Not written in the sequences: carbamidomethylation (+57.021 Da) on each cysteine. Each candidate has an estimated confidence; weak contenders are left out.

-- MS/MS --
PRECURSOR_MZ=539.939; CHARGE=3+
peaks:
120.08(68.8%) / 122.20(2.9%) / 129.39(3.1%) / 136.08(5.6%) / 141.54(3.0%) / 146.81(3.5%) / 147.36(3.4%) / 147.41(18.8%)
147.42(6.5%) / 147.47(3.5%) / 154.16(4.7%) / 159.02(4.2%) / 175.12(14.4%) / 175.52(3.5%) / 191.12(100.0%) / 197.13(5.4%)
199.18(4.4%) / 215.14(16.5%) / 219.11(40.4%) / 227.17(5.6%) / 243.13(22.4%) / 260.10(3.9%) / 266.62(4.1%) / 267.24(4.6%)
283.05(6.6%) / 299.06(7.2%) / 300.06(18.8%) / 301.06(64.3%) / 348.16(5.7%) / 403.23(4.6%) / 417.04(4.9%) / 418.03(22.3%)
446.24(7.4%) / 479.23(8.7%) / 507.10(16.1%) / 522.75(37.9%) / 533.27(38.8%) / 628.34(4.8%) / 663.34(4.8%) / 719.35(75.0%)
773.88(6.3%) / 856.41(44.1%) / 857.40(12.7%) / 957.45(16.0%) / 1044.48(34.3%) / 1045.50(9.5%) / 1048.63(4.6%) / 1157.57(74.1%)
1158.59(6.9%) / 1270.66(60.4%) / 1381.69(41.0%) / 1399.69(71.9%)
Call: AFELLSTHWSAAER (99%)
Chemical formula: C73H108N20O22
Monoisotopic mass: 1616.7947 Da
Explained intensity: 75%
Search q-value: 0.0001
Fragment annotation:
- y1 +R, 175.12
- y4 +AAE, 446.24
- y5 +S, 533.27
- y6 +W, 719.35
- y7 +H, 856.41
- y8 +T, 957.45
- y8^2, 479.23
- y9 +S, 1044.48
- y9^2, 522.75
- y10 +L, 1157.57
- y11 +L, 1270.66
- y12 +E, 1399.69
- y13^2 +F, 773.88
- b2 +AF, 219.11
- b3 +E, 348.16
- y12-H2O, 1381.69
- a2, 191.12
- internal LL-CO, 199.18
- internal EL-CO, 215.14
- internal LL, 227.17
- internal EL, 243.13
- imm. F, 120.08

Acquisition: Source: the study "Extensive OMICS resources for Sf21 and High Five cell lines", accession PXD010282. The study's record names Spodoptera frugiperda and Trichoplusia ni. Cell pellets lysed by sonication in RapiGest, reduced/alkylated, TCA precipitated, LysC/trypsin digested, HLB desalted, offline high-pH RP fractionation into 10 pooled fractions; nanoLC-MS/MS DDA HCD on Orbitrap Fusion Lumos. Experimental condition: strain: High Five; material: cells; extract: tryptic peptides, high pH reversed-phase prefractionated; method: MaxQuant Andromeda peak list, HCD FTMS. Proteolysis was carried out with trypsin. Peaks come from MaxQuant's processed lists, in which most multiply charged fragments are given as 1+.